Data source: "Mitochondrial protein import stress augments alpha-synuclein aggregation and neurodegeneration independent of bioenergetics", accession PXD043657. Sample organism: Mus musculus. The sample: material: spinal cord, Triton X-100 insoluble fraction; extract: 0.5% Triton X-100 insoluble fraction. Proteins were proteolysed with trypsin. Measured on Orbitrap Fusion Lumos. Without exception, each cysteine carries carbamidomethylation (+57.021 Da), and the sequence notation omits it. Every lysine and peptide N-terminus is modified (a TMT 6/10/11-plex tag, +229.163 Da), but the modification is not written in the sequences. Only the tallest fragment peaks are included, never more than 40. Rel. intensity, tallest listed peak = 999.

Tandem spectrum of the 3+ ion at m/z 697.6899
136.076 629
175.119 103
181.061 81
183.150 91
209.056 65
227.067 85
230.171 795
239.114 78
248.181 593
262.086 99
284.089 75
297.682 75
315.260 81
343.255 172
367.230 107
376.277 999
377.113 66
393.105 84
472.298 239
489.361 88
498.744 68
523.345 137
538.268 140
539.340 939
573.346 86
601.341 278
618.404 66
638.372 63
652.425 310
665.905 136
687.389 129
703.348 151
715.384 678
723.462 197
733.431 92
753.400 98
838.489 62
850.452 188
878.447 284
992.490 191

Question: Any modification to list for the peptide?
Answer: Yes. To be listed: oxidation on M7.

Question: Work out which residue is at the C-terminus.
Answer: It is lysine (K).

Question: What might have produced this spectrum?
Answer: LEENYNM[+15.9949]NDALYK
Estimated confidence: very high

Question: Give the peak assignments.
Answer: 136.08 = imm Y, 230.17 = whole tag, 262.09 = NM[+15.9949] internal, 315.26 = a1, 343.26 = b1, 376.28 = y1, 377.11 = M[+15.9949]ND internal, 472.30 = b2, 539.34 = y2, 573.35 = a3, 601.34 = b3, 652.43 = y3, 687.39 = a4, 715.38 = b4, 723.46 = y4, 838.49 = y5, 850.45 = a5, 878.45 = b5, 992.49 = b6

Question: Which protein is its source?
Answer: Serpin B6 (Serpinb6, Q60854), residues 278 to 290 (other genes whose proteins hold it: 1).